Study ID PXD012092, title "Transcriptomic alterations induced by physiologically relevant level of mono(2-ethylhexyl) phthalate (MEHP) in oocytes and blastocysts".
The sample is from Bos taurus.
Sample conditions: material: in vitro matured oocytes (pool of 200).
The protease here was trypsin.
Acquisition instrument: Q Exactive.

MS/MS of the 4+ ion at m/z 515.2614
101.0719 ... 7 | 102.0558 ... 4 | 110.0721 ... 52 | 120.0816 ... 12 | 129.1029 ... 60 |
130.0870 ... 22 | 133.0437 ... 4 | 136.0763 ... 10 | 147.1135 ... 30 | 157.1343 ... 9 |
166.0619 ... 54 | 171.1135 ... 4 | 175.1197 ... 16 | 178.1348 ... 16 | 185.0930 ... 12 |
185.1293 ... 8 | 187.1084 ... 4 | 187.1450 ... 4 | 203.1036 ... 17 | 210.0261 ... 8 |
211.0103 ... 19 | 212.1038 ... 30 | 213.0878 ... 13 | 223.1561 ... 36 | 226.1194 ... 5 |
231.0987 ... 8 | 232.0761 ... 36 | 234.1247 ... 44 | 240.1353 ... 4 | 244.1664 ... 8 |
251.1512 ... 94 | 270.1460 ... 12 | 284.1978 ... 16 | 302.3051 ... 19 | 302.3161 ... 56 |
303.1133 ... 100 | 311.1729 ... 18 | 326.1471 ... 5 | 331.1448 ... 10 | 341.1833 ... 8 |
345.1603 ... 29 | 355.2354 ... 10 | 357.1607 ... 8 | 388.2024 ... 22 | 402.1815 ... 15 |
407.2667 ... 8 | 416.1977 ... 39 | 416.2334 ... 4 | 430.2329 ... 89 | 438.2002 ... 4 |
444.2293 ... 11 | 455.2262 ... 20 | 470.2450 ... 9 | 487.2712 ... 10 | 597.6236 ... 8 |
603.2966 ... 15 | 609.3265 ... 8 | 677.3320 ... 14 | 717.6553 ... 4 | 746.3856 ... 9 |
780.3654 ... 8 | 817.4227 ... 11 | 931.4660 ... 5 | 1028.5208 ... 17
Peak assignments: {"110.0721": "immonium H", "120.0816": "immonium F", "129.1029": "y1-H2O", "130.0870": "y1-NH3", "147.1135": "y1", "223.1561": "a2", "251.1512": "b2", "326.1471": "NPN internal", "341.1833": "PDK internal", "407.2667": "y3", "455.2262": "PDKN internal", "603.2966": "y16+++", "609.3265": "y5", "677.3320": "y12++", "746.3856": "y6", "817.4227": "y7", "931.4660": "y8", "1028.5208": "y9"}
Best candidate: LHPDKNPNNPNAHSDFLK - 0.99
Calculated monoisotopic mass: 2057.0079 Da
Precursor mass error: +4.2 ppm
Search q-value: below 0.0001
Precursor neutral mass: 2057.016 Da
Residues whose order the peaks leave open: L1-H2, P3-N6, P7-N9, S14-D15, F16-L17